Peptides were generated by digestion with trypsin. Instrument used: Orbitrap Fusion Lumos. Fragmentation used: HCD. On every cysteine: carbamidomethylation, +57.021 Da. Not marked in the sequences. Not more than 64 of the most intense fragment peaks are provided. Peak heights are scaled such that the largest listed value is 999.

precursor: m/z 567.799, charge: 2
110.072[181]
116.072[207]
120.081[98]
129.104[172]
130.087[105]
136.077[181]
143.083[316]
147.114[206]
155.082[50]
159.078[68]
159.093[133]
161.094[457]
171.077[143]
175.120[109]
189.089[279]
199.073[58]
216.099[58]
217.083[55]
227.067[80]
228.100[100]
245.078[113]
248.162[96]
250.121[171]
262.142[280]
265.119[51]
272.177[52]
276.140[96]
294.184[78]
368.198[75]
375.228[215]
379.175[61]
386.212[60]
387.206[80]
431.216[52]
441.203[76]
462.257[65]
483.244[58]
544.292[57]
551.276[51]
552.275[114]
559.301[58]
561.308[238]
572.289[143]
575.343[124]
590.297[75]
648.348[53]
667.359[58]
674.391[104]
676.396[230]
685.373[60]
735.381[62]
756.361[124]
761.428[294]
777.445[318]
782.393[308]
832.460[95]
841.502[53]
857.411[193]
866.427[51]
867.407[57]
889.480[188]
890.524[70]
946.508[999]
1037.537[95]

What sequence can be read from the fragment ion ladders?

For precursor m/z 567.799 and charge 2+: neutral mass 1133.583 Da.

y ions in order from the C-terminus, measured from water plus a proton (19.018):
y1 147.114: +128.096 = K
y2 262.142: +115.028 = D
y3 375.228: +113.086 = L/I
y4 561.308: +186.080 = W
y5 674.391: +113.083 = L/I
y6 761.428: +87.037 = S
y7 832.460: +71.032 = A
y8 889.480: +57.020 = G
y9 946.508: +57.028 = G
What remains between the final y ion and the whole peptide (MH+)? 188.08 = perhaps S + T (order unknown)

Together the steps give <gap 188.08>GGASLWLDK, with each open stretch written as its mass. I and L are not distinguished.

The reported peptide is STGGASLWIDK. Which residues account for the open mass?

Gap 188.08 -> ST (188.080)
Peptide mass: 1133.572 Da (calculated).

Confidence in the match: 0.99
Peaks accounted for:
mz,ion
129.10,y1-H2O+
130.09,y1-NH3+
147.11,y1+
159.08,int(TG)
159.09,immonium W
161.09,a2+
171.08,b2-H2O+
189.09,b2+
216.10,int(TGG)
228.10,b3-H2O+
262.14,y2+
375.23,y3+
387.21,int(SLW)
561.31,y4+
674.39,y5+
761.43,y6+
832.46,y7+
889.48,y8+
946.51,y9+